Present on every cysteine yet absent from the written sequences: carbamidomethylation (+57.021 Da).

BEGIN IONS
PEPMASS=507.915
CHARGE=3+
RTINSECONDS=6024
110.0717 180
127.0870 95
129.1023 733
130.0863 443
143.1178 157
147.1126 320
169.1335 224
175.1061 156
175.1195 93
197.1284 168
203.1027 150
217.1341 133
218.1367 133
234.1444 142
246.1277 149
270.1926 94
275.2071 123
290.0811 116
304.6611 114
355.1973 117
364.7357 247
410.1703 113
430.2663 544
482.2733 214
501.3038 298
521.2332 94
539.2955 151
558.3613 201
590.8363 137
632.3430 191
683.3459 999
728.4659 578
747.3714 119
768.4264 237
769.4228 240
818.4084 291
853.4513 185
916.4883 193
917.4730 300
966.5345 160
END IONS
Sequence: TTECIVADMPEKK
Match confidence: 99%
Modified residues: only the fixed ones
Chemical formula: C63H108N16O23S2
Explained intensity: 35%
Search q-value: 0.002
Precursor neutral mass: 1520.723 Da
Termini: one end was not made by the enzyme
Order not fixed by the main ion series: E3-I5, P10-E11
Labelled peaks: 147.1126 = y1; 275.2071 = y2; 501.3038 = y4; 632.3430 = y5; 747.3714 = y6; 818.4084 = y7; 917.4730 = y8; 203.1027 = b2; 129.1023 = y1-H2O; 130.0863 = y1-NH3; 175.1061 = a2; 355.1973 = PEK internal

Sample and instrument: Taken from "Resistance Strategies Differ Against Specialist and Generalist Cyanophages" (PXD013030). Conditions of this sample: organism: Synechococcus; treatment: cyanophage infection. The protease here was trypsin. Setup: Q Exactive, HCD.